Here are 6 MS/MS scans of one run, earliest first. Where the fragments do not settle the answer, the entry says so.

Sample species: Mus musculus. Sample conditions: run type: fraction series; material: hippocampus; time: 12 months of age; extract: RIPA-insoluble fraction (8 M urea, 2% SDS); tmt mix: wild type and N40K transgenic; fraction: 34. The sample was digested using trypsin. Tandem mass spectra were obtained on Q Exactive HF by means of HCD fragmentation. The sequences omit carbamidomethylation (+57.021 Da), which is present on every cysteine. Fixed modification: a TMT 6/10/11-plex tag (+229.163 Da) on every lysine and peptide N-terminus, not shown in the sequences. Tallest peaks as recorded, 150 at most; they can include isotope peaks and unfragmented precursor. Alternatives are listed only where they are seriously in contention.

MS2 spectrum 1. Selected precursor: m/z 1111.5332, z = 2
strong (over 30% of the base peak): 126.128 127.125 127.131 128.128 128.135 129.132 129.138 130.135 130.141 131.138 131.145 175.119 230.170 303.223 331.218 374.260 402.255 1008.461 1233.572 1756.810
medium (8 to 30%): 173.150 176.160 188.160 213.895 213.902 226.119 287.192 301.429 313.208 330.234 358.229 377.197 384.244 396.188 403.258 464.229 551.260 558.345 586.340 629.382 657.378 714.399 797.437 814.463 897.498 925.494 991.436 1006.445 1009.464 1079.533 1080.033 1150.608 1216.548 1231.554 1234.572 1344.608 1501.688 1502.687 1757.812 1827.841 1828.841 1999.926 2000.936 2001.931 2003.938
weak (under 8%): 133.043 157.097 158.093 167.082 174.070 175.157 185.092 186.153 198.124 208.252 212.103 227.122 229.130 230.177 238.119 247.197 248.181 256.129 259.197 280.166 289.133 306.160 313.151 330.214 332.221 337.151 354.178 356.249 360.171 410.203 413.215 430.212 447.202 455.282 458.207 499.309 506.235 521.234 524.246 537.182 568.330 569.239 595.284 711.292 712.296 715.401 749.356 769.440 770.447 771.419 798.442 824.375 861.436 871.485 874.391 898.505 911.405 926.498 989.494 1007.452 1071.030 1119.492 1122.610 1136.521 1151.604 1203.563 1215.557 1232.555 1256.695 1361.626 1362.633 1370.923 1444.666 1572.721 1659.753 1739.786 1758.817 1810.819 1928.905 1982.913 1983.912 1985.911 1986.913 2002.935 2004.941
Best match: TAPSAGM(ox)QPQPSLCSSAMR
Confidence in the match: 99%
Also possible: n/a
Matched intensity: 78%
Measured neutral mass: 2221.052 Da
Fragment annotation: 126.128 -> reporter | 127.125 -> reporter | 127.131 -> reporter | 128.128 -> reporter | 128.135 -> reporter | 129.132 -> reporter | 129.138 -> reporter | 130.135 -> reporter | 130.141 -> reporter | 131.138 -> reporter | 131.145 -> reporter | 133.043 -> immonium C(cam) | 157.097 -> internal PS-28 | 158.093 -> y1-17 | 167.082 -> internal PS-18 | 175.119 -> y1 | 185.092 -> internal PS | 198.124 -> internal QP-28 | 226.119 -> internal QP | 227.122 -> internal QP 13C | 230.170 -> cleaved tag | 238.119 -> internal APS-18 | 256.129 -> internal APS | 289.133 -> y2-17 | 303.223 -> a1 | 306.160 -> y2 | 313.151 -> internal QPS | 331.218 -> b1 | 332.221 -> b1 13C | 354.178 -> internal QPQ | 360.171 -> y3-17 | 374.260 -> a2 | 377.197 -> y3 | 384.244 -> b2-18 | 402.255 -> b2 | 403.258 -> b2 13C | 410.203 -> internal PQPS | 447.202 -> y4-17 | 458.207 -> internal PSLC | 464.229 -> y4 | 499.309 -> b3 | 551.260 -> y5 | 558.345 -> a4 | 568.330 -> b4-18 | 586.340 -> b4 | 629.382 -> a5 | 657.378 -> b5 | 711.292 -> y6 | 712.296 -> y6 13C | 714.399 -> b6 | 715.401 -> b6 13C | 797.437 -> b7-64 | 798.442 -> b7-64 13C | 824.375 -> y7 | 861.436 -> b7 | 911.405 -> y8 | 925.494 -> b8-64 | 926.498 -> b8-64 13C | 989.494 -> b8 | 991.436 -> y9-17 | 1008.461 -> y9 | 1009.464 -> y9 13C | 1079.533 -> precursor-64^2 | 1080.033 -> precursor-64^2 13C | 1119.492 -> y10-17 | 1136.521 -> y10 | 1150.608 -> b10-64 | 1151.604 -> b10-64 13C | 1215.557 -> y11-18 | 1216.548 -> y11-17 | 1233.572 -> y11 | 1234.572 -> y11 13C | 1344.608 -> y12-17 | 1361.626 -> y12 | 1362.633 -> y12 13C | 1444.666 -> y13-64 | 1501.688 -> y14-64 | 1502.687 -> y14-64 13C | 1572.721 -> y15-64 | 1659.753 -> y16-64 | 1756.810 -> y17-64 | 1757.812 -> y17-64 13C | 1758.817 -> y17-64 13C2 | 1827.841 -> y18-64 | 1828.841 -> y18-64 13C

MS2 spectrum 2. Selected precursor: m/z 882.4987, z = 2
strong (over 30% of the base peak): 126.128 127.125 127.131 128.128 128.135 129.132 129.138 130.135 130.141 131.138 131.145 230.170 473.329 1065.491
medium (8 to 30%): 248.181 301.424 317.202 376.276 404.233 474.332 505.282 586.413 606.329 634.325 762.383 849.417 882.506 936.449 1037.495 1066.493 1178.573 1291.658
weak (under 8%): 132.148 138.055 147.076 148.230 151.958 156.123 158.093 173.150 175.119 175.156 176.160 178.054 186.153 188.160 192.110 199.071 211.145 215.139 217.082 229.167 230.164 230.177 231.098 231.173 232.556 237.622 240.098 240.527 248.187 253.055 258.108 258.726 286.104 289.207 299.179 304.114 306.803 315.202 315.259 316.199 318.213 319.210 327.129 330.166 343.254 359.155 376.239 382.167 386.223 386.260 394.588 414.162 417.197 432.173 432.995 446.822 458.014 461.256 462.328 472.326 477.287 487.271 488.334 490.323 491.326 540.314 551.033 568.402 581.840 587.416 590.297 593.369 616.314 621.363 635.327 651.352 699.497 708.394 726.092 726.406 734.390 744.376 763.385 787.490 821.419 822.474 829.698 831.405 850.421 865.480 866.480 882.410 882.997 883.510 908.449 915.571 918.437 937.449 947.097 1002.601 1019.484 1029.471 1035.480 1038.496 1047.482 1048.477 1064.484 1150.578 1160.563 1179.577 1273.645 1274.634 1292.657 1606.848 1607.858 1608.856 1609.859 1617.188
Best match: SSTEQSSEILPK
Confidence in the match: 99%
Also possible: n/a
Matched intensity: 85%
Measured neutral mass: 1762.983 Da
Fragment annotation: 126.128 -> reporter | 127.125 -> reporter | 127.131 -> reporter | 128.128 -> reporter | 128.135 -> reporter | 129.132 -> reporter | 129.138 -> reporter | 130.135 -> reporter | 130.141 -> reporter | 131.138 -> reporter | 131.145 -> reporter | 132.148 -> reporter 13C | 199.071 -> internal SE-18 | 211.145 -> internal LP | 217.082 -> internal SE | 230.170 -> cleaved tag | 231.098 -> internal TE | 231.173 -> cleaved tag 13C | 240.098 -> internal EQ-18 | 258.108 -> internal EQ | 286.104 -> internal SSE-18 | 289.207 -> a1 | 304.114 -> internal SSE | 317.202 -> b1 | 330.166 -> internal SEI | 359.155 -> internal TEQ | 376.239 -> a2 | 376.276 -> y1 | 386.223 -> b2-18 | 404.233 -> b2 | 417.197 -> internal SSEI | 432.173 -> internal EQSS | 473.329 -> y2 | 474.332 -> y2 13C | 477.287 -> a3 | 487.271 -> b3-18 | 505.282 -> b3 | 568.402 -> y3-18 | 586.413 -> y3 | 587.416 -> y3 13C | 606.329 -> a4 | 616.314 -> b4-18 | 634.325 -> b4 | 635.327 -> b4 13C | 699.497 -> y4 | 734.390 -> a5 | 744.376 -> b5-18 | 762.383 -> b5 | 763.385 -> b5 13C | 821.419 -> a6 | 831.405 -> b6-18 | 849.417 -> b6 | 850.421 -> b6 13C | 908.449 -> a7 | 915.571 -> y6 | 918.437 -> b7-18 | 936.449 -> b7 | 937.449 -> b7 13C | 1002.601 -> y7 | 1037.495 -> a8 | 1038.496 -> a8 13C | 1047.482 -> b8-18 | 1048.477 -> b8-18 13C | 1065.491 -> b8 | 1066.493 -> b8 13C | 1150.578 -> a9 | 1160.563 -> b9-18 | 1178.573 -> b9 | 1179.577 -> b9 13C | 1273.645 -> b10-18 | 1291.658 -> b10 | 1292.657 -> b10 13C

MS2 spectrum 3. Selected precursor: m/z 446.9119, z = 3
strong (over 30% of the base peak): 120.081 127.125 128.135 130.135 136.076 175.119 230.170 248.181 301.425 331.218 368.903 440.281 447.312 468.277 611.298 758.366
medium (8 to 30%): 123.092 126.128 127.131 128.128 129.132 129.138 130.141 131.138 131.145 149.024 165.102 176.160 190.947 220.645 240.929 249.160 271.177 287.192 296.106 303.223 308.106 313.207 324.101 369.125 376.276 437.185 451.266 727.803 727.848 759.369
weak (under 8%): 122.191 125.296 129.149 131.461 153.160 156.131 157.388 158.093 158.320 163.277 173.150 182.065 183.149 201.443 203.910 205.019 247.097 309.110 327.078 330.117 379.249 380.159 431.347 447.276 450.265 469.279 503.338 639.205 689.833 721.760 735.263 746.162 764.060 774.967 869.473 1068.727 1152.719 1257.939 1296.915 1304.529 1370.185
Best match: THIFCYLR
Confidence in the match: 95%
Also possible: n/a
Matched intensity: 58%
Measured neutral mass: 1337.714 Da
Fragment annotation: 120.081 -> immonium F | 126.128 -> reporter | 127.125 -> reporter | 127.131 -> reporter | 128.128 -> reporter | 128.135 -> reporter | 129.132 -> reporter | 129.138 -> reporter | 130.135 -> reporter | 130.141 -> reporter | 131.138 -> reporter | 131.145 -> reporter | 136.076 -> immonium Y | 158.093 -> y1-17 | 175.119 -> y1 | 230.170 -> cleaved tag | 271.177 -> y2-17 | 296.106 -> internal CY-28 | 303.223 -> a1 | 308.106 -> internal FC | 324.101 -> internal CY | 331.218 -> b1 | 437.185 -> internal CYL | 440.281 -> a2 | 450.265 -> b2-18 | 451.266 -> y3 | 468.277 -> b2 | 469.279 -> b2 13C | 611.298 -> y4 | 758.366 -> y5 | 759.369 -> y5 13C

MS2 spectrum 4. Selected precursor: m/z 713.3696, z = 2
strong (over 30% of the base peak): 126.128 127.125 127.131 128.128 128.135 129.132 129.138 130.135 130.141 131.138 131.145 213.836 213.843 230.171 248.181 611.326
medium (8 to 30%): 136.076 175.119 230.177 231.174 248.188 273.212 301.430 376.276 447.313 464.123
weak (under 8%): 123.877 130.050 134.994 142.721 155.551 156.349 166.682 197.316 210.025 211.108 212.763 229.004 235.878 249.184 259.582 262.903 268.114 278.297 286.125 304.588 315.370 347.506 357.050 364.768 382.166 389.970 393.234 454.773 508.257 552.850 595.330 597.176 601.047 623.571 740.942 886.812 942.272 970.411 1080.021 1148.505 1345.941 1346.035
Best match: no confident match
Measured neutral mass: 1424.725 Da

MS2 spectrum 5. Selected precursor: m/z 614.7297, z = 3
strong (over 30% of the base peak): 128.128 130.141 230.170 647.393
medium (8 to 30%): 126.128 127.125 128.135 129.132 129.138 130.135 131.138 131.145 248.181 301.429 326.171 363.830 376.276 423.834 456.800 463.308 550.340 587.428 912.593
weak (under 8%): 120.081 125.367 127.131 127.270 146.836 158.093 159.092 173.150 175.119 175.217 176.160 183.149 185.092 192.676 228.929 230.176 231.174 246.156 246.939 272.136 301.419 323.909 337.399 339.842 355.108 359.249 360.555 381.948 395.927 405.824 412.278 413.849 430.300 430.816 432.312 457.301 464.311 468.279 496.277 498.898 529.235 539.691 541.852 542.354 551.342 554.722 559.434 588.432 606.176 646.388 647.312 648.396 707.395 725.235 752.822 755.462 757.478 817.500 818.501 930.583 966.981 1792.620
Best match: KPLDIGLPSSK
Confidence in the match: 99%
Also possible: n/a
Matched intensity: 78%
Measured neutral mass: 1841.167 Da
Fragment annotation: 126.128 -> reporter | 127.125 -> reporter | 127.131 -> reporter | 128.128 -> reporter | 128.135 -> reporter | 129.132 -> reporter | 129.138 -> reporter | 130.135 -> reporter | 130.141 -> reporter | 131.138 -> reporter | 131.145 -> reporter | 185.092 -> internal PS | 230.170 -> cleaved tag | 231.174 -> cleaved tag 13C | 326.171 -> internal PLD | 359.249 -> y1-17 | 376.276 -> y1 | 456.800 -> b4^2 | 457.301 -> b4^2 13C | 463.308 -> y2 | 464.311 -> y2 13C | 496.277 -> internal PLDIG | 541.852 -> b6^2 | 542.354 -> b6^2 13C | 550.340 -> y3 | 551.342 -> y3 13C | 559.434 -> a1 | 587.428 -> b1 | 588.432 -> b1 13C | 647.393 -> y4 | 648.396 -> y4 13C | 817.500 -> y6 | 818.501 -> y6 13C | 912.593 -> b4 | 930.583 -> y7

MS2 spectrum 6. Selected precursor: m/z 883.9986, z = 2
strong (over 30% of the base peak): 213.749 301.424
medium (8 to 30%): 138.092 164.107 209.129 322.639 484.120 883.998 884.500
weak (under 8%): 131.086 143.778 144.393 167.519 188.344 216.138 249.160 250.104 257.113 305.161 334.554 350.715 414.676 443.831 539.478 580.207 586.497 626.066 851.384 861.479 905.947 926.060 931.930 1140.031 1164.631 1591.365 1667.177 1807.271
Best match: unassigned
Measured neutral mass: 1765.983 Da